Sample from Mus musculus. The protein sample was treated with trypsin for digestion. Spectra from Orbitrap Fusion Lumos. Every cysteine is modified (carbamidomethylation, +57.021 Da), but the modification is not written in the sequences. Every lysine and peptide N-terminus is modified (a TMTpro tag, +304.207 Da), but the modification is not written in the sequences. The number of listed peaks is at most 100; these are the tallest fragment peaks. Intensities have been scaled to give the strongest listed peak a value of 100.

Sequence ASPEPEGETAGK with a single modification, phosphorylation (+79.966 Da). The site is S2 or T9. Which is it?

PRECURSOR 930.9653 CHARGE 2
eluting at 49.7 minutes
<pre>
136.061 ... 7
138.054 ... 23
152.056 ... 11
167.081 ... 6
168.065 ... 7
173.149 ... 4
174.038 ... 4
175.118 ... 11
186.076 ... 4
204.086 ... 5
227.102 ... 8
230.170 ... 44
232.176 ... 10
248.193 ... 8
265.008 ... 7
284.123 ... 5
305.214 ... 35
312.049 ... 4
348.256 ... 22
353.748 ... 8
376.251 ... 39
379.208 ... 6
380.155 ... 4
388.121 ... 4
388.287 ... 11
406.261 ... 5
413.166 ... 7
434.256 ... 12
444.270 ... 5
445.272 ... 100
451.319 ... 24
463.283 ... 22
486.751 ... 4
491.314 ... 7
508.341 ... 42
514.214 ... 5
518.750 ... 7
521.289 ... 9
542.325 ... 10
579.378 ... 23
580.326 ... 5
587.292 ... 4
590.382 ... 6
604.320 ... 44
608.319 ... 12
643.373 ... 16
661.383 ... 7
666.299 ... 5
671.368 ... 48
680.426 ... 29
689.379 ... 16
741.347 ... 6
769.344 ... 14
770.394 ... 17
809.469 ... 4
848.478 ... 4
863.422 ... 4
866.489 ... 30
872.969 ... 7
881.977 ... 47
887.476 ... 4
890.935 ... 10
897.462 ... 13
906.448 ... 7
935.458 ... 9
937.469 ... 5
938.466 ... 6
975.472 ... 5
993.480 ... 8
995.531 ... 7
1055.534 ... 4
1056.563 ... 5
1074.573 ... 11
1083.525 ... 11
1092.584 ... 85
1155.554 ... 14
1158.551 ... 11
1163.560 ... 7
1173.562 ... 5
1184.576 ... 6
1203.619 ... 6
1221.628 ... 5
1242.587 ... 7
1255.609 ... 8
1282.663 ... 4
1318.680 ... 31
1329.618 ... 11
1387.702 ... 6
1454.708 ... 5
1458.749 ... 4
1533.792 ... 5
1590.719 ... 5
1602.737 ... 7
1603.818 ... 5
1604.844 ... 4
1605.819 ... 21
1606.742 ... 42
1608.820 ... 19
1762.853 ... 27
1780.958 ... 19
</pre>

Take y_6 at 866.489, y_8 at 1092.584 and y_10 at 1318.680: this evidence fits S2 and not T9. So it is S2: AS(ph)PEPEGETAGK.

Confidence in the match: 99%
Peak identities: 227.102: int(PE), 284.123: int(PEG), 305.214: cleaved tag, 348.256: a_1, 376.251: b_1, 413.166: int(EPEG), 445.272: b_2-98, 451.319: y_1, 491.314: y_2-17, 508.341: y_2, 514.214: int(PEGET), 542.325: b_3-98, 579.378: y_3, 671.368: b_4-98, 680.426: y_4, 741.347: a_4, 769.344: b_4, 809.469: y_5, 848.478: y_6-18, 866.489: y_6, 881.977: p-98^2+, 897.462: b_6-98, 995.531: y_7, 1074.573: y_8-18, 1083.525: b_8-98, 1092.584: y_8, 1184.576: b_9-98, 1203.619: y_9-18, 1221.628: y_9, 1255.609: b_10-98, 1318.680: y_10, 1387.702: y_11-98